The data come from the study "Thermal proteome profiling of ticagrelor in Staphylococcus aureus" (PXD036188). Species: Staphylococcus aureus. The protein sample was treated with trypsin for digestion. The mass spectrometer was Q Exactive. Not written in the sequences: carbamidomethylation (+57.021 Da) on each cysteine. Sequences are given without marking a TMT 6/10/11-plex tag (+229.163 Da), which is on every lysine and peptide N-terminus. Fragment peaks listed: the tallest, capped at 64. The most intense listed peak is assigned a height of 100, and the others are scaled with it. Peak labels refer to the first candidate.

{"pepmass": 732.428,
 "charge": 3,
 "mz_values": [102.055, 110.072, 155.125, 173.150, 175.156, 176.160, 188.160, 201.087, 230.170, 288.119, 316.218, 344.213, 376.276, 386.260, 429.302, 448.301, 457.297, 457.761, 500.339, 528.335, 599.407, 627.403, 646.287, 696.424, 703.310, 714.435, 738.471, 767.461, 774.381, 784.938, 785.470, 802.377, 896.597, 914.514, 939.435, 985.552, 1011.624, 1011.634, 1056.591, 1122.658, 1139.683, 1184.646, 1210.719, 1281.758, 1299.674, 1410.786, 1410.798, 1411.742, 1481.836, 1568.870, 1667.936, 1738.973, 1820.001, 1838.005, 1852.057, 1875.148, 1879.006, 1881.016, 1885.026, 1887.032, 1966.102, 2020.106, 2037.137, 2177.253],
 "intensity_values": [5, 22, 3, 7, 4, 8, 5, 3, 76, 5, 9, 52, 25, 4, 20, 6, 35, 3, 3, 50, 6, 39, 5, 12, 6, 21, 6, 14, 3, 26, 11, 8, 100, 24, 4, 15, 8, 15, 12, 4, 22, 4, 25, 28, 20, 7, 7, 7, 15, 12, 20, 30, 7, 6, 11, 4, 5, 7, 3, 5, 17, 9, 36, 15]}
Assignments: 376.276 y1 | 896.597 y3 | 1011.624 y4 | 1139.683 y5 | 1210.719 y6 | 1281.758 y7 | 1410.798 y8 | 1481.836 y9 | 1568.870 y10 | 784.938 y10(2+) | 1667.936 y11 | 1738.973 y12 | 1852.057 y13 | 344.213 b1 | 457.297 b2 | 528.335 b3 | 627.403 b4 | 714.435 b5 | 785.470 b6 | 914.514 b7 | 985.552 b8 | 1056.591 b9 | 1184.646 b10 | 1299.674 b11 | 1820.001 b13 | 1122.658 y5-NH3 | 696.424 b5-H2O | 767.461 b6-H2O | 316.218 a1 | 429.302 a2 | 500.339 a3 | 599.407 a4 | 201.087 int(AE) | 288.119 int(SAE) | 102.055 immonium E | 230.170 intact tag
Possible identities:
1) NIAVSAEAAQDYKK (99%)
Modifications: only the fixed ones | Elemental formula: C89[13C]12H166N21[15N]3O29 | Theoretical neutral mass: 2194.2566 Da | Bonds covered: 12 of 13 | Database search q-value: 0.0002 | Source protein: Pyruvate kinase (pyk, Q99TG5) | Taxon: Staphylococcus aureus